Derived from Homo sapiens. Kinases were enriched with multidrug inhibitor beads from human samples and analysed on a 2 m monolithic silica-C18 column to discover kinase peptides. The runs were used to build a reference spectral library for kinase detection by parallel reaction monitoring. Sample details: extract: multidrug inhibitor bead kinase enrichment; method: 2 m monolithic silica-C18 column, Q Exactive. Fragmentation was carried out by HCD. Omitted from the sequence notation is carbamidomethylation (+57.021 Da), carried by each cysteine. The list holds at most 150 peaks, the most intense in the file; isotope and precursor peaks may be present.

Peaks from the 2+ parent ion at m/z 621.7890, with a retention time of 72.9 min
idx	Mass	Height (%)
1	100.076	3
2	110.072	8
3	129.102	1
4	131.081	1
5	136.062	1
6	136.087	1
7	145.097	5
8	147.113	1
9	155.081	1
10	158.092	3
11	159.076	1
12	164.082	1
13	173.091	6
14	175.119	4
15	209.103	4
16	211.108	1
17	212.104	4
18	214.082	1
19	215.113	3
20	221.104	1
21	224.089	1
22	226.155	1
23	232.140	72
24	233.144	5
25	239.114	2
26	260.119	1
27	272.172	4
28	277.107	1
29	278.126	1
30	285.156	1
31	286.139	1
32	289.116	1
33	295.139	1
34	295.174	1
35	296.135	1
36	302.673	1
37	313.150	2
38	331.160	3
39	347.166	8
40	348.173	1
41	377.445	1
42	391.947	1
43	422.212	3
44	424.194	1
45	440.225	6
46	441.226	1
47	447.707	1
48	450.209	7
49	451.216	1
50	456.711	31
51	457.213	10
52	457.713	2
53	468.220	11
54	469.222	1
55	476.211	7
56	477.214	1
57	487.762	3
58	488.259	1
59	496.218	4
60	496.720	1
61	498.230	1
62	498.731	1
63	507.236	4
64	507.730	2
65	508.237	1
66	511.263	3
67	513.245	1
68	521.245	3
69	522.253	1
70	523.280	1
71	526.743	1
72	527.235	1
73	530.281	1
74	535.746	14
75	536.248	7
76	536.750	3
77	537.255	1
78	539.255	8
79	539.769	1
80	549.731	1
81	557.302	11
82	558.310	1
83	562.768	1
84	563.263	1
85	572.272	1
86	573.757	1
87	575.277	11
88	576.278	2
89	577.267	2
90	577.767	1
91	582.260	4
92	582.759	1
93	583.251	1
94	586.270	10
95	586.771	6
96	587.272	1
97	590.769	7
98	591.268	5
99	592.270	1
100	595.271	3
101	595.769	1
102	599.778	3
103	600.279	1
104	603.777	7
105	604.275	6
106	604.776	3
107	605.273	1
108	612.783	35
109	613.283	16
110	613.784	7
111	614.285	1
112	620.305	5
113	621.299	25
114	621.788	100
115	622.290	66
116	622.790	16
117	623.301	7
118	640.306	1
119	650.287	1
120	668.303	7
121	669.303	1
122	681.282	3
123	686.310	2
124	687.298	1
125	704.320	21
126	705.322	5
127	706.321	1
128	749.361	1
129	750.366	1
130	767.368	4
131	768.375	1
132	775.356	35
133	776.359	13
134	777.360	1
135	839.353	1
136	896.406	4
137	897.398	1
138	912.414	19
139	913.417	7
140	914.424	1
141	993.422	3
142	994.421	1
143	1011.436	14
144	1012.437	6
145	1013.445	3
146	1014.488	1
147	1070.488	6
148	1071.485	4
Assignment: ATGTHAQ(deam)VEDGR
Confidence: very strong, 99%
Mods: deamidation on Q7
Elemental formula: C49H79N17O21
Bond coverage: 11 of 11
Protein match: Pyrroline-5-carboxylate reductase 1, mitochondrial (PYCR1, P32322)
Neutral mass: 1241.563 Da
Residues the ladder does not order: none
Peak identities:
ion	m/z
immonium H	110.072
TG-CO internal	131.081
a2	145.097
b2-H2O	155.081
y1-NH3	158.092
TG internal	159.076
b2	173.091
y1	175.119
HA internal	209.103
b3-H2O	212.104
y2-NH3	215.113
TH-H2O internal	221.104
y2	232.140
y2 isotope	233.144
TH internal	239.114
GTH-H2O internal	278.126
GTH internal	296.135
b4-H2O	313.150
b4	331.160
y3	347.166
y3 isotope	348.173
a5	440.225
a5 isotope	441.226
y8-H2O^2	447.707
b5-H2O	450.209
b5-H2O isotope	451.216
y8^2	456.711
y8^2 isotope	457.213
y8^2 2nd isotope	457.713
b5	468.220
b5 isotope	469.222
y4	476.211
y4 isotope	477.214
y9-H2O^2	498.230
y9-H2O^2 isotope	498.731
y9^2	507.236
a6	511.263
b6-H2O	521.245
b6-H2O isotope	522.253
y10-H2O^2	526.743
y10-NH3^2	527.235
y10^2	535.746
y10^2 isotope	536.248
y10^2 2nd isotope	536.750
y10^2 3rd isotope	537.255
b6	539.255
y5	575.277
y5 isotope	576.278
y11-H2O^2	577.267
y11-H2O^2 isotope	577.767
y11^2	586.270
y11^2 isotope	586.771
y11^2 2nd isotope	587.272
parent-H2O^2	612.783
parent-H2O^2 isotope	613.283
parent-H2O^2 2nd isotope	613.784
parent-H2O^2 3rd isotope	614.285
parent^2	621.788
parent^2 isotope	622.290
parent^2 2nd isotope	622.790
a7	640.306
b7-H2O	650.287
b7	668.303
b7 isotope	669.303
y6-H2O	686.310
y6-NH3	687.298
y6	704.320
y6 isotope	705.322
y6 2nd isotope	706.321
b8-H2O	749.361
b8-H2O isotope	750.366
b8	767.368
b8 isotope	768.375
y7	775.356
y7 isotope	776.359
y7 2nd isotope	777.360
b9	896.406
y8	912.414
y8 isotope	913.417
y8 2nd isotope	914.424
b10-H2O	993.422
b10-H2O isotope	994.421
b10	1011.436
b10 isotope	1012.437
b10 2nd isotope	1013.445
y10	1070.488
y10 isotope	1071.485